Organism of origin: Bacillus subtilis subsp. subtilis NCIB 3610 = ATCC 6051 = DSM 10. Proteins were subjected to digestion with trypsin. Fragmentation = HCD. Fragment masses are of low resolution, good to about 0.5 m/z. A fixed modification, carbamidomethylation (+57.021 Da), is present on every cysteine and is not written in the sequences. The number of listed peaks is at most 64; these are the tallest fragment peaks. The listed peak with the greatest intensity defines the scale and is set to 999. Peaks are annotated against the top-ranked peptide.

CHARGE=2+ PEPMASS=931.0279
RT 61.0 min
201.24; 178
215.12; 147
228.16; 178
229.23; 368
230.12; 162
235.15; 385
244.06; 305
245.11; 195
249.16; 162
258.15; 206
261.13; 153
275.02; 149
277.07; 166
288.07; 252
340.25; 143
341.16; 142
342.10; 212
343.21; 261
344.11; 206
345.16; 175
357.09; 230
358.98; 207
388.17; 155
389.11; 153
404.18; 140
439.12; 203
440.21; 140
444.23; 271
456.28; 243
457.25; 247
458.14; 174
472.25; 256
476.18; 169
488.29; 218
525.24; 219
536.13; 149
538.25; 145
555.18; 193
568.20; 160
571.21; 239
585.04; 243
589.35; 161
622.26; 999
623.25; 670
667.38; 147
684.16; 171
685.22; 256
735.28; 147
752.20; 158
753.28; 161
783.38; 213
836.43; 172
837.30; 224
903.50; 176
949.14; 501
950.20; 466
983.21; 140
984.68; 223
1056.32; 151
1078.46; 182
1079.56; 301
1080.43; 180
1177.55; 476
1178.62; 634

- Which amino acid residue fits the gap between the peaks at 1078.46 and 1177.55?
  The separation is 99.09, consistent with valine (V) at residue mass 99.07.

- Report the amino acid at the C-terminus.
  Lysine (K)

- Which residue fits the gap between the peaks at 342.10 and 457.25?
  Subtraction gives 115.15, which matches the residue mass of aspartate (D) (115.03).

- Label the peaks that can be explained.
  y2 +QK: 275.02
y3 +L: 388.17
y4 +H: 525.24
y5 +P: 622.26
y6 +L: 735.28
y7 +T: 836.43
y9 +EL: 1078.46
y10 +V: 1177.55
y10++: 589.35
b2 +LD: 229.23
b3 +L: 342.10
b4 +D: 457.25
b5 +Q: 585.04
b6 +V: 684.16
b7 +V: 783.38
y2-NH3: 258.15
b4-H2O: 439.12
b5-NH3: 568.20
b6-NH3: 667.38

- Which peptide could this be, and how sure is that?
  LDLDQVVELTLPHLQK 99%

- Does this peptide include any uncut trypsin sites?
  None.

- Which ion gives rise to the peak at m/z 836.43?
  m/z 836.43 = y7; the last 7 residues (TLPHLQK), charge 1+.